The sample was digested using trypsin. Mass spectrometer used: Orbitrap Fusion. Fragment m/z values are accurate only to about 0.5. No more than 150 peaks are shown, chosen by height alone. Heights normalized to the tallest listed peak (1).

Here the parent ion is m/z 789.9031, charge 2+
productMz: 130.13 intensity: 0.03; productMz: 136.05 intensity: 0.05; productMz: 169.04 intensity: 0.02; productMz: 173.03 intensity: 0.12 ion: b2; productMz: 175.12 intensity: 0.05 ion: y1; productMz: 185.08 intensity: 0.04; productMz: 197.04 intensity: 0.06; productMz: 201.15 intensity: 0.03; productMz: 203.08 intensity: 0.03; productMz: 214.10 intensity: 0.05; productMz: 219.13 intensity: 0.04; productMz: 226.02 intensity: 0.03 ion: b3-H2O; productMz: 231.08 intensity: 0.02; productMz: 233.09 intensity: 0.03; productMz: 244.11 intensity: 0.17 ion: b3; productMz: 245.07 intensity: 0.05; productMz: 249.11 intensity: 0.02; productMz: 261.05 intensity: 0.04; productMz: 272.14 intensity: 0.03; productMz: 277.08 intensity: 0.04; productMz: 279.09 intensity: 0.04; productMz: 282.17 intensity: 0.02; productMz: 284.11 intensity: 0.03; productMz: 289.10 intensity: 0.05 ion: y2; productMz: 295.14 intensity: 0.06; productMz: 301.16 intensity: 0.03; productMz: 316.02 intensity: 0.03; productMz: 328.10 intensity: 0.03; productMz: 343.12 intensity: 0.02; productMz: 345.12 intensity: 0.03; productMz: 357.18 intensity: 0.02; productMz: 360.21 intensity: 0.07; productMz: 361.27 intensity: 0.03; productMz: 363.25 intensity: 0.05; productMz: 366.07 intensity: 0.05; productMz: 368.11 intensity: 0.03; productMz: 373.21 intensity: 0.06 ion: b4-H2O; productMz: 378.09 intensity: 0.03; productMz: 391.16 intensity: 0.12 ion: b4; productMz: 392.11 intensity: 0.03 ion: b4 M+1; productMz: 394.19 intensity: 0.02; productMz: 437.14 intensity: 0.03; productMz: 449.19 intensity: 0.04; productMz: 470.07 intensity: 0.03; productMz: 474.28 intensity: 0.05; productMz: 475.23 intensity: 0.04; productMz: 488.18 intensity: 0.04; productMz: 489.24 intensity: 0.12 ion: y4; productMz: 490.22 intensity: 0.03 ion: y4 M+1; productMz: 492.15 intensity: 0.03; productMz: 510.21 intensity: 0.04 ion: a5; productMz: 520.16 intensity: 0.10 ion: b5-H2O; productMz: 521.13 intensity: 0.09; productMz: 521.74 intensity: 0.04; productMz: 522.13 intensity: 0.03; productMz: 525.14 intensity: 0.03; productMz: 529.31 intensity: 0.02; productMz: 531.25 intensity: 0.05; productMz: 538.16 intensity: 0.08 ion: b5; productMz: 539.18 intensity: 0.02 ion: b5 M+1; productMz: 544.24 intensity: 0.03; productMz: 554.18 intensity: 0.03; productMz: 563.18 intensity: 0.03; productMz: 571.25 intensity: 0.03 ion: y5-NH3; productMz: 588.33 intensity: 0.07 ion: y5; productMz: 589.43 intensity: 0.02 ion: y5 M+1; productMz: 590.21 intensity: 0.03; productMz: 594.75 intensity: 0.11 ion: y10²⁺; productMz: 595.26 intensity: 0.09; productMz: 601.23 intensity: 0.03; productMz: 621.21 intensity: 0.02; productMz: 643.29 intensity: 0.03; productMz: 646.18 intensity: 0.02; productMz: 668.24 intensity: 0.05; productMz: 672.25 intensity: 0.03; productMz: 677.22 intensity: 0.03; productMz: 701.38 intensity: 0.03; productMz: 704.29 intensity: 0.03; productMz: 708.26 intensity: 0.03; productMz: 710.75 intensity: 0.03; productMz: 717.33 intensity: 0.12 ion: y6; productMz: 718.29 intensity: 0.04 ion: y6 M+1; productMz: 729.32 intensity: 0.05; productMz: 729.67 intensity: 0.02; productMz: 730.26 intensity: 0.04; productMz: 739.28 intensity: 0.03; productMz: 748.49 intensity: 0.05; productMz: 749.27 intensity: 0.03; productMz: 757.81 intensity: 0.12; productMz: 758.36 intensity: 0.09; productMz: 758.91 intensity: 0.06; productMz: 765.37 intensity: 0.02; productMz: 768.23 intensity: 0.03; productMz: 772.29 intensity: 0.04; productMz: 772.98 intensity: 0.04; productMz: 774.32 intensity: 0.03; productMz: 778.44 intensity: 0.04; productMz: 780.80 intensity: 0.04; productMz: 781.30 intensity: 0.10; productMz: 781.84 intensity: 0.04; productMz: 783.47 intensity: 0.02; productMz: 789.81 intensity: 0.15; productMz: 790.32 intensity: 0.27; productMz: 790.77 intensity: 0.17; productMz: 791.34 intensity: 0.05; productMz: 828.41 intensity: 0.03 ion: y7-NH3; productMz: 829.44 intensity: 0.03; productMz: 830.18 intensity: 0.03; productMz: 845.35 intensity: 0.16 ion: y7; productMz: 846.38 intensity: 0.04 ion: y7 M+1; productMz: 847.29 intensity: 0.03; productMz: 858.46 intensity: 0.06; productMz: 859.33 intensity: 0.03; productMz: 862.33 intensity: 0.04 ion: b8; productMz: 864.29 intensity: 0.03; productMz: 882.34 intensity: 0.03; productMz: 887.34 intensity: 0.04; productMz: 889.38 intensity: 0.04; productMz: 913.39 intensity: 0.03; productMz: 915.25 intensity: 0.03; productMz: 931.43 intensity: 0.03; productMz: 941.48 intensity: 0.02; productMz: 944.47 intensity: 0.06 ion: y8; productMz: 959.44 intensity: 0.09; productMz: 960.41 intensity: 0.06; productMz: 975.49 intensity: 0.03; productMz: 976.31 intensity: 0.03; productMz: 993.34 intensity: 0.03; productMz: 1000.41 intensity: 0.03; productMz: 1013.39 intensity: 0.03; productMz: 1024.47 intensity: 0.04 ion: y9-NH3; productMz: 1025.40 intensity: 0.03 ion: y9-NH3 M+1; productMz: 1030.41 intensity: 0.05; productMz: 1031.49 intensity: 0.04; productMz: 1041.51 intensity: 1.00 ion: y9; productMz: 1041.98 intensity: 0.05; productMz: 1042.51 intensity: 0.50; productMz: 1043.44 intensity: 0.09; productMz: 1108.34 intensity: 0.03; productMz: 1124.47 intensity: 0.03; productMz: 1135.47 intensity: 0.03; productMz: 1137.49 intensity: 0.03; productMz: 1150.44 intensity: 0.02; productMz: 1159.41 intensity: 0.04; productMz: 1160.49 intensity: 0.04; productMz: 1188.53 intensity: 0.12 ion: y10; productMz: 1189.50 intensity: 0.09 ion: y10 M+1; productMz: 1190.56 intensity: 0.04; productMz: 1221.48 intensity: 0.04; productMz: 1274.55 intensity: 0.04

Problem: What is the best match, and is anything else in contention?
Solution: {"TAAFM(ox)PVQEVSINR": "firm, 99%"}

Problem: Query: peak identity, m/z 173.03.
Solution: It is b2 at m/z 173.03: the first 2 residues (TA), charge 1+.

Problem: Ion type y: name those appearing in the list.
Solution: y1, y2, y4, y5, y6, y7, y8, y9 and y10.